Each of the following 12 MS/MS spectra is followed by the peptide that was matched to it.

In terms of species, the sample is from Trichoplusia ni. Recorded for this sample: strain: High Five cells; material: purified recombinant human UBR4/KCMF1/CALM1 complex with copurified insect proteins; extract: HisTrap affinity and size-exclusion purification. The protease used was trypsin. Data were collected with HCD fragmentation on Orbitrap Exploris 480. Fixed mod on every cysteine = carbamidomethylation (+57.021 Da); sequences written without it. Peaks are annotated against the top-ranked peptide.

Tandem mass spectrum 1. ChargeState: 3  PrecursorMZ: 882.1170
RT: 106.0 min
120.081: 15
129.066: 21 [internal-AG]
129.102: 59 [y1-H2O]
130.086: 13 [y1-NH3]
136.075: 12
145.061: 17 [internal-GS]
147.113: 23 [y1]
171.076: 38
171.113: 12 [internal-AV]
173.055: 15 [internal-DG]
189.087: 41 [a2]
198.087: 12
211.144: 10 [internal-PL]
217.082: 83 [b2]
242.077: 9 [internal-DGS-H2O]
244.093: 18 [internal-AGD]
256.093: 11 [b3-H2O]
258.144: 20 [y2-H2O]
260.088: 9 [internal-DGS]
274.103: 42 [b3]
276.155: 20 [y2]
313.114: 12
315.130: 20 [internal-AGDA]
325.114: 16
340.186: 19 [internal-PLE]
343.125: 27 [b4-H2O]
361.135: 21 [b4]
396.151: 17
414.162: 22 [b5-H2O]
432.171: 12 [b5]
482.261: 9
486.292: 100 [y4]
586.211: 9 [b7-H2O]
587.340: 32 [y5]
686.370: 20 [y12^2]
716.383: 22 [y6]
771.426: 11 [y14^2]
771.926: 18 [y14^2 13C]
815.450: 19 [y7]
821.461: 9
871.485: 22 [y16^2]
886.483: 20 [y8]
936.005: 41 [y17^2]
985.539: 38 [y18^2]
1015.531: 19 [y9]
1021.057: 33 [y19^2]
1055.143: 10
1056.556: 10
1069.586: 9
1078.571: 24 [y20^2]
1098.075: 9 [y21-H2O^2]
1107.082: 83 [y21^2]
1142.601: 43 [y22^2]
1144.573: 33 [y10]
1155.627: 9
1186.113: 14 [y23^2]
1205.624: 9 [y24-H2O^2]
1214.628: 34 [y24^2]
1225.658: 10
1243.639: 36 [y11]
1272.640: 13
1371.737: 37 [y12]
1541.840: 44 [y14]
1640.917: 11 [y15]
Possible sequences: {"TDGSAGDAVETVGIKVEEAVETPLEK": "90%"}
Chemical formula: C112H186N28O45; Mass error: +6.2 ppm; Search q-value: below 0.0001; Species: Trichoplusia ni; Precursor neutral mass: 2643.329 Da

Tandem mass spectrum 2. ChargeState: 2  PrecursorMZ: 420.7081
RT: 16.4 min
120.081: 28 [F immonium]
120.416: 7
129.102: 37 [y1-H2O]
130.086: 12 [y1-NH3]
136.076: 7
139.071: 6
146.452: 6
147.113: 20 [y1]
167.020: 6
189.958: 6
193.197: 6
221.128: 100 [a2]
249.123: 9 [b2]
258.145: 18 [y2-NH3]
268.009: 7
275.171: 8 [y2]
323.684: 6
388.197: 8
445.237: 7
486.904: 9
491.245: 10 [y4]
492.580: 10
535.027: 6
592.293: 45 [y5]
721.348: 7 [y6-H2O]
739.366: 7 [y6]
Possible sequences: {"TFTSEQK": "99%"}
Chemical formula: C36H57N9O14; Mass error: -1.0 ppm; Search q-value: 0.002; Species: Trichoplusia ni; Precursor neutral mass: 839.402 Da

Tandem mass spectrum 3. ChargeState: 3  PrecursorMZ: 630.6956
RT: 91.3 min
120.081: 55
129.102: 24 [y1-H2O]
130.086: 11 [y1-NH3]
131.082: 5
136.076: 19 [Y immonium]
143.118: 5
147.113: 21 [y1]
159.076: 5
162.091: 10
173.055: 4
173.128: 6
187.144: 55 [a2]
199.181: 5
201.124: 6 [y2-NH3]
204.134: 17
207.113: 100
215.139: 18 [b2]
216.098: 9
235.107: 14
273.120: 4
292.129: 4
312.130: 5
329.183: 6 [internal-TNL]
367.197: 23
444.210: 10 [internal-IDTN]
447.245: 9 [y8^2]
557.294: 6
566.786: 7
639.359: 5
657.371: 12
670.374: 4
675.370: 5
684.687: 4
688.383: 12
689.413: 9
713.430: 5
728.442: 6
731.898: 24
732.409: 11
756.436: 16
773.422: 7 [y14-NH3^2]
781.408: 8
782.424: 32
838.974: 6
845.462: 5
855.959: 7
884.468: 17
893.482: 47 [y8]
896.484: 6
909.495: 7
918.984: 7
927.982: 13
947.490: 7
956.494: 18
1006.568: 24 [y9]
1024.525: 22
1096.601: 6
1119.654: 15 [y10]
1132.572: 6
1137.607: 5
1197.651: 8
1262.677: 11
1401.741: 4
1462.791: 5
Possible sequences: {"TLIDTNLILPATRYSAK": "90%"}
Chemical formula: C85H144N22O26; Mass error: +1.5 ppm; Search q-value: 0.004; Species: Trichoplusia ni; Precursor neutral mass: 1889.065 Da

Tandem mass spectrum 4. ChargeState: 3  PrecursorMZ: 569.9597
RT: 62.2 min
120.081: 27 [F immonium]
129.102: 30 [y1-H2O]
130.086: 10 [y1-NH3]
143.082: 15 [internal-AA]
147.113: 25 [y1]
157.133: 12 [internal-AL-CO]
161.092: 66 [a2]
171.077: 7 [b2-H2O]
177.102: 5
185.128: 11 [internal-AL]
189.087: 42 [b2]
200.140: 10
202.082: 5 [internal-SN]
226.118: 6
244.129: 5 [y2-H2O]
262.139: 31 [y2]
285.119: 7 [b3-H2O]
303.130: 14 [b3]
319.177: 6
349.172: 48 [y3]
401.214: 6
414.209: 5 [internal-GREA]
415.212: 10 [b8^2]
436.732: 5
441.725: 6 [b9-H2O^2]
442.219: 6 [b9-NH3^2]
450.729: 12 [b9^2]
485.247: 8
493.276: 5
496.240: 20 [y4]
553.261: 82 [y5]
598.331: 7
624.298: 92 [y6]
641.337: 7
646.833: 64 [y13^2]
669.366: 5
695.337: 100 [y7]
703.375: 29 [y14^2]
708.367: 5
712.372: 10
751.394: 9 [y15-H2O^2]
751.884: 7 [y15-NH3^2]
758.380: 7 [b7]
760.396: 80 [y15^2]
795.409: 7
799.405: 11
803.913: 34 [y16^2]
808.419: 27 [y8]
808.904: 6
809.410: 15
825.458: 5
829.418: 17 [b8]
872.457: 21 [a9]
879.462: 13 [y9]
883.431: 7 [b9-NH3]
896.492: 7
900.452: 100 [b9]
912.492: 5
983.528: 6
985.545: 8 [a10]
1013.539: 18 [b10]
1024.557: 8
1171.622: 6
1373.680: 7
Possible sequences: {"TSNIGREAALAAGFSDK": "99%"}
Chemical formula: C72H118N22O26; Mass error: -0.9 ppm; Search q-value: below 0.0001; Precursor neutral mass: 1706.857 Da

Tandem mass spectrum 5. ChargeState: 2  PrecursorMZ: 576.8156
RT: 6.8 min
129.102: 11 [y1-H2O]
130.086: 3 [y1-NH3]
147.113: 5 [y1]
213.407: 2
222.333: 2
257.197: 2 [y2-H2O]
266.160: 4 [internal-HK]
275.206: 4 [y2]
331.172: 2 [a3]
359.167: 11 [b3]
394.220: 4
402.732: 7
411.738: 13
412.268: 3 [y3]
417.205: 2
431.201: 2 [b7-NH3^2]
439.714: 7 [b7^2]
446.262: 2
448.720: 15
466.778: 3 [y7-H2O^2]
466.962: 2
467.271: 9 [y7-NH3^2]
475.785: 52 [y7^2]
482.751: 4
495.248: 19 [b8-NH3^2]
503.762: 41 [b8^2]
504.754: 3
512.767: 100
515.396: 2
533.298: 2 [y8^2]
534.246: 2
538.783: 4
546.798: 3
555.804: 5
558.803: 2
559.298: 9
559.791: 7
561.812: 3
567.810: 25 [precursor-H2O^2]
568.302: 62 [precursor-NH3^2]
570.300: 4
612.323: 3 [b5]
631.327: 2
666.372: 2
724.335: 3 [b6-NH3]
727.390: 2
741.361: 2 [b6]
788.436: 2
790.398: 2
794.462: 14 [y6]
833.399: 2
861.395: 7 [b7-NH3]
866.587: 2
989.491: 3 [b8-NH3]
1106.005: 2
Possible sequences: {"SDRPREHKK": "99%"}
Chemical formula: C47H81N19O15; Mass error: +0.6 ppm; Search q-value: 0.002; Species: Trichoplusia ni; Precursor neutral mass: 1151.617 Da

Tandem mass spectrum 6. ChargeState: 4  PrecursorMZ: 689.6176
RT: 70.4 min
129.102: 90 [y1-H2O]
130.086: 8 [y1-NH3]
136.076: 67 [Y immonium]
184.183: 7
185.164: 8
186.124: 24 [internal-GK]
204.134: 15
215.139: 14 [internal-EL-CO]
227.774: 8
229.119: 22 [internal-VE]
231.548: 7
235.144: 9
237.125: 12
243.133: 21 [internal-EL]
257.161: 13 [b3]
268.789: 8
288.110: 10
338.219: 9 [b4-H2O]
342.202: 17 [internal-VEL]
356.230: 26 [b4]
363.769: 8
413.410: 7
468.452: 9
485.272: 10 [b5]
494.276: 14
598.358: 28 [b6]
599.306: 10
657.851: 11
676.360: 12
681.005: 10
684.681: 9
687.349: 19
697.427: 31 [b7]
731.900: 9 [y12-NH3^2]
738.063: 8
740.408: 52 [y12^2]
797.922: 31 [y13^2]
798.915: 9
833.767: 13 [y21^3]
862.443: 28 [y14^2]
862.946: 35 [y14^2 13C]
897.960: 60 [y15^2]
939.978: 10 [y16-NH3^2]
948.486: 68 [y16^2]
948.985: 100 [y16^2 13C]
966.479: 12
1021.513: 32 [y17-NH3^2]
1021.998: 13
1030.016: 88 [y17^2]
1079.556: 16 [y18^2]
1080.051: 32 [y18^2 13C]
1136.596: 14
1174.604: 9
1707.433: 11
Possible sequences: {"AGKVELVYTAEDGTVERRPLYNFK": "90%"}
Chemical formula: C124H195N33O38; Mass error: +2.6 ppm; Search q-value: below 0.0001; Species: Trichoplusia ni; Precursor neutral mass: 2754.441 Da

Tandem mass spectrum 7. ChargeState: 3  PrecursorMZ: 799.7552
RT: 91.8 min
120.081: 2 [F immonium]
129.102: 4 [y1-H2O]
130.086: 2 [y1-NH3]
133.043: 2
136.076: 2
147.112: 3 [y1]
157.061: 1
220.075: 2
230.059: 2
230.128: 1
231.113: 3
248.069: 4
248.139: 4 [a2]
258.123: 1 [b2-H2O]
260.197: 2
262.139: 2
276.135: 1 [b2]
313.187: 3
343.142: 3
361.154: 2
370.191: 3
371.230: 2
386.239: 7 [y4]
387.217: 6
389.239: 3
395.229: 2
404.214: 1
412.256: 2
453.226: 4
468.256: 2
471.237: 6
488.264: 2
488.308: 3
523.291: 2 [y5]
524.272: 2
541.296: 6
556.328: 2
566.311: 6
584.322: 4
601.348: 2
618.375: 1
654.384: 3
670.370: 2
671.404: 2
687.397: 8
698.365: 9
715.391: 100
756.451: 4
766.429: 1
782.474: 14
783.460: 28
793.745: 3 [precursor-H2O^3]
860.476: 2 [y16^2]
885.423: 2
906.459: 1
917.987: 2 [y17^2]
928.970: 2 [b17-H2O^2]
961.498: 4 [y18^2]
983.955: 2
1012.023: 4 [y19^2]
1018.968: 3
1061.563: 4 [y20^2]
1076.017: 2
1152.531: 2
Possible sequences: {"QFVTSDAGTIIRELDVEHPAAK": "90%"}
Chemical formula: C105H169N29O35; Mass error: +4.2 ppm; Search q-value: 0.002; Species: Trichoplusia ni; Precursor neutral mass: 2396.244 Da

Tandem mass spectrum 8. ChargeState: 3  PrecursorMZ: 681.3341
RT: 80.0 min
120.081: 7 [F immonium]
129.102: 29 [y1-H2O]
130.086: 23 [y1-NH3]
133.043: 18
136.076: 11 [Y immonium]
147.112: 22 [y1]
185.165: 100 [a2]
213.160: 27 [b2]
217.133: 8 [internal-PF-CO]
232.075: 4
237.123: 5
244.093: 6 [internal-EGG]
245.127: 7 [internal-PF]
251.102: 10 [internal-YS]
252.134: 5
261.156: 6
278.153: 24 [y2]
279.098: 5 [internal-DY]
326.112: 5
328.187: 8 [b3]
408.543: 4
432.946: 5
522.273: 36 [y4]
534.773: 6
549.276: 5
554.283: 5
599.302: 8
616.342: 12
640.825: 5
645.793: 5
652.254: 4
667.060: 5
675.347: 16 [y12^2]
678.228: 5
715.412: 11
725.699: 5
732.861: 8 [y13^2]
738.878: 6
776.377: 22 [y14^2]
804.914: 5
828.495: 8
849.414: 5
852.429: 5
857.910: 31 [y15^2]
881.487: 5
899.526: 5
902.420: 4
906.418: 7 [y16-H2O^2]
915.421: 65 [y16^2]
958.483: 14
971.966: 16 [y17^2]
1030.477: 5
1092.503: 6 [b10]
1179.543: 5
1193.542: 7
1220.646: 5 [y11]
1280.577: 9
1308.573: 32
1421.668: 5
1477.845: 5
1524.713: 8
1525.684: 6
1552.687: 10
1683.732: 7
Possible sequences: {"VIDYSDEGGRVLSEPFMK": "99%"}
Chemical formula: C90H140N22O30S; Mass error: -1.1 ppm; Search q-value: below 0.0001; Species: Trichoplusia ni; Precursor neutral mass: 2040.980 Da

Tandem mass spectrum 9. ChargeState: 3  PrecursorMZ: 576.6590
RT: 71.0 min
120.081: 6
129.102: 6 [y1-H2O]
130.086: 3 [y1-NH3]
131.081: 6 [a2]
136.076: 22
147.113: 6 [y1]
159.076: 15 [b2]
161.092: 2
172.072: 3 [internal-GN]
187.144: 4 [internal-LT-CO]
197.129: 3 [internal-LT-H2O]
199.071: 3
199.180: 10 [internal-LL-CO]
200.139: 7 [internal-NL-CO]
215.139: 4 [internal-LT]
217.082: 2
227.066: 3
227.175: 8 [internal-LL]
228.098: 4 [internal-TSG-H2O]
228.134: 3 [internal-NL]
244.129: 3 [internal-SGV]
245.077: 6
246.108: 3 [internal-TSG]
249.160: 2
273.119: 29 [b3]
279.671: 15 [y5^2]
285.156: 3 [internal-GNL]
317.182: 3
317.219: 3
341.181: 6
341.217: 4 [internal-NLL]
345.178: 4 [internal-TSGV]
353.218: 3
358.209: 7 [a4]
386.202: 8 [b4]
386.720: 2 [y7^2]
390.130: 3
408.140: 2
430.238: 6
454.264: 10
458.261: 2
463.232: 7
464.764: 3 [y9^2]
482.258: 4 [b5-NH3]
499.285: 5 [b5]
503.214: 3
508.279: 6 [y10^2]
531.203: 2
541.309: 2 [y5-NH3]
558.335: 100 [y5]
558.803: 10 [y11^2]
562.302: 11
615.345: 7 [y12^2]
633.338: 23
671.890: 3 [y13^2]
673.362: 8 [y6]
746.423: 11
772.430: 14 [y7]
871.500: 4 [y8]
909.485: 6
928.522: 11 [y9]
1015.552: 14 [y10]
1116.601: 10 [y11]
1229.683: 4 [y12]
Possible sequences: {"TGNLLLTSGVVDPRTGK": "99%"}
Chemical formula: C74H130N22O25; Mass error: -1.5 ppm; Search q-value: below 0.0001; Species: Trichoplusia ni; Precursor neutral mass: 1726.955 Da

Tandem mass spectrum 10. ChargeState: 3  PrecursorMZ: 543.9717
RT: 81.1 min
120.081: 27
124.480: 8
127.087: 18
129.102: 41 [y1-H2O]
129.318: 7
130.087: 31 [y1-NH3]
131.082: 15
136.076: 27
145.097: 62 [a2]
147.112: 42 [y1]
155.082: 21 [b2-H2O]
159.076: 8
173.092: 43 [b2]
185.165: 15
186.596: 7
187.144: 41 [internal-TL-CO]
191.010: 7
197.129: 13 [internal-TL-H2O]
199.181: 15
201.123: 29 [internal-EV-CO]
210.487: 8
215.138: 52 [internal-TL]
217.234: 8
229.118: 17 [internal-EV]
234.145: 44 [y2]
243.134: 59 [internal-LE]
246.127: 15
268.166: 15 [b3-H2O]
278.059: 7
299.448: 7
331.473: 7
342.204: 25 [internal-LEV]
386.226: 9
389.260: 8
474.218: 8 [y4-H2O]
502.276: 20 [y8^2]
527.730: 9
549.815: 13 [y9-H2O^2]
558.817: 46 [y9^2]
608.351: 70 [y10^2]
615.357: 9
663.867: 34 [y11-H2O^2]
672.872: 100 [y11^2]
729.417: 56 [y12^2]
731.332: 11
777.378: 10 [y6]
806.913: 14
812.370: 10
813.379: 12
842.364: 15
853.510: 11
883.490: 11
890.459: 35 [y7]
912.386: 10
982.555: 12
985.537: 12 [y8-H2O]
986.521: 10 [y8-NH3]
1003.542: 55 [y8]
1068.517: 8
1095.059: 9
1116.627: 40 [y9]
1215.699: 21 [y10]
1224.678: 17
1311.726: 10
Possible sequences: {"ATLEVILLREEESK": "99%"}
Chemical formula: C71H124N18O25; Mass error: -3.2 ppm; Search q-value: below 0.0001; Species: Trichoplusia ni; Precursor neutral mass: 1628.893 Da

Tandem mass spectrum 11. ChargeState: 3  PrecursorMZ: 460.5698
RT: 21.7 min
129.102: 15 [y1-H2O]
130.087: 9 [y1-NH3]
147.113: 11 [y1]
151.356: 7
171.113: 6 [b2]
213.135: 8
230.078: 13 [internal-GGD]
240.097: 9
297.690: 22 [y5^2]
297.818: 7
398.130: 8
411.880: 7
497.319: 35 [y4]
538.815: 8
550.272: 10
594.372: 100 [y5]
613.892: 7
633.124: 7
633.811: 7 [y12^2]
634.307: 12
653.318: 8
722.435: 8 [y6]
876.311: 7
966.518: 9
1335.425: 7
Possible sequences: {"LGGDADEQPPPRK": "99%"}
Chemical formula: C58H94N18O21; Mass error: +2.5 ppm; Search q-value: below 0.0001; Species: Trichoplusia ni; Precursor neutral mass: 1378.688 Da

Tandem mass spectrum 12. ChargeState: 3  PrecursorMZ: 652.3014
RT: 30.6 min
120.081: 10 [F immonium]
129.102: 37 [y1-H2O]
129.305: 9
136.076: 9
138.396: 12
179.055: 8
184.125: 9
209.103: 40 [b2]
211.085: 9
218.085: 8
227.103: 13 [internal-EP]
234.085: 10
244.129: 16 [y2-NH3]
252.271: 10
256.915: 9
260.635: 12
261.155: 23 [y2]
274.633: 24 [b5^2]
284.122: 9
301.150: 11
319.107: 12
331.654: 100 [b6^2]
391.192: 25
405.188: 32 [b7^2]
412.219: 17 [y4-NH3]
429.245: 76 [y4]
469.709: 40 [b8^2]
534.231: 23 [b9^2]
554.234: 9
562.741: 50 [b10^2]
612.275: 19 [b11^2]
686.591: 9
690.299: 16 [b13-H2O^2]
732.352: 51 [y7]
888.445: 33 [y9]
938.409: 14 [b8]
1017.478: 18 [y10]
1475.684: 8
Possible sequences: {"HATTHNFEEGVSSEPANK": "99%"}
Chemical formula: C82H123N25O31; Mass error: +0.4 ppm; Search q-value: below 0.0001; Species: Trichoplusia ni; Precursor neutral mass: 1953.882 Da